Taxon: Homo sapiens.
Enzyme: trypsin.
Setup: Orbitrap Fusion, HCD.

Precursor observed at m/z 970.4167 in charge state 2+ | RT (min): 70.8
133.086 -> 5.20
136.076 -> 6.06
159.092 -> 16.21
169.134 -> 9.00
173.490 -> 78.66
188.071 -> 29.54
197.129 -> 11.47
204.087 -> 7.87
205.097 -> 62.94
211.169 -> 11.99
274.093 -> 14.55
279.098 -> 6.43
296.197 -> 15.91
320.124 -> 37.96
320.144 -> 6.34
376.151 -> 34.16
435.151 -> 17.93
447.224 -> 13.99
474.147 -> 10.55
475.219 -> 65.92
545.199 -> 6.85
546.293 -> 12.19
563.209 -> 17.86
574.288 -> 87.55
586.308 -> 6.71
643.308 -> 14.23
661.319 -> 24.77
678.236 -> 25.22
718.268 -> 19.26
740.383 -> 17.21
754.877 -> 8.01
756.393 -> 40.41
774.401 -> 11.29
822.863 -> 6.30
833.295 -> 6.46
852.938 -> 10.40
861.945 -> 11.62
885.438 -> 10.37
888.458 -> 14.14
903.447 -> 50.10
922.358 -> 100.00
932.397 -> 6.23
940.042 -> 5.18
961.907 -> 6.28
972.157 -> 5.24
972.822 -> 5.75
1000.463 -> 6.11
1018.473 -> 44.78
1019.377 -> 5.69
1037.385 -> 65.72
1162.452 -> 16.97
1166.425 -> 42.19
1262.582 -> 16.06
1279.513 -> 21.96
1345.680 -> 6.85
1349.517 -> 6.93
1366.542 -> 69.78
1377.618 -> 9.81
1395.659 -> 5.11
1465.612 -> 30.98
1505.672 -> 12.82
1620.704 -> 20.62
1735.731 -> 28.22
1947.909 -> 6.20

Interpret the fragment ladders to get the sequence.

Given a precursor m/z of 970.4167 and a charge of 2+, the neutral mass equals 1938.819 Da.

Here is the y series, read from the C-terminus and starting from water plus a proton (19.018):
y1 205.097: +186.079 = W
y2 320.124: +115.027 = D
y3 435.151: +115.027 = D
y4 563.209: +128.058 = Q
y5 678.236: +115.027 = D
y7 922.358: +244.122 = a gap that fits F + P, or L/I + M (order open)
y8 1037.385: +115.027 = D
y9 1166.425: +129.040 = E
y10 1279.513: +113.088 = L/I
y11 1366.542: +87.029 = S
y12 1465.612: +99.070 = V
What is left from the last y ion to MH+: 474.21 = an open gap

The b ions, taken from the N-terminus, build up from a proton (1.007):
b2 279.098: +278.091 = a gap that fits D + Y, or F + M, or M + M(+15.99) (order open)
b3 376.151: +97.053 = P
b4 475.219: +99.068 = V
b5 574.288: +99.069 = V
b6 661.319: +87.031 = S
b7 774.401: +113.082 = L/I
b8 903.447: +129.046 = E
b9 1018.473: +115.026 = D
b? 1377.618: +359.145 = an open gap
b? 1505.672: +128.054 = Q
b? 1620.704: +115.032 = D
b? 1735.731: +115.027 = D
From the final b ion to the whole peptide (MH+ minus water): 186.08 = W

What the steps support is [gap 278.091]PVVSLED[gap 244.122]DQDDW; they leave the rest open. L is written for L/I.

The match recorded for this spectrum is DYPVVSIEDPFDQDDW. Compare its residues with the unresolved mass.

278.091 = DY (calculated 278.090)
244.122 = PF (calculated 244.121)
Peptide mass: 1938.816 Da (calculated).

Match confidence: very strong, 99%
Interpreted peaks:
ion	m/z
immonium Y	136.08
immonium W	159.09
internal PV-CO	169.13
internal PV	197.13
y1	205.10
b2	279.10
internal PVV	296.20
y2	320.12
b3	376.15
y3	435.15
a4	447.22
internal DQDD	474.15
b4	475.22
y4-H2O	545.20
a5	546.29
y4	563.21
b5	574.29
b6-H2O	643.31
b6	661.32
y5	678.24
internal PFDQDD	718.27
b7-H2O	756.39
b7	774.40
b8-H2O	885.44
b8	903.45
y7	922.36
p-NH3^2	961.91
b9-H2O	1000.46
b9	1018.47
y8-H2O	1019.38
y8	1037.39
y9	1166.43
y10	1279.51
y11-NH3	1349.52
y11	1366.54
b12	1377.62
y12	1465.61
b13	1505.67
b14	1620.70
b15	1735.73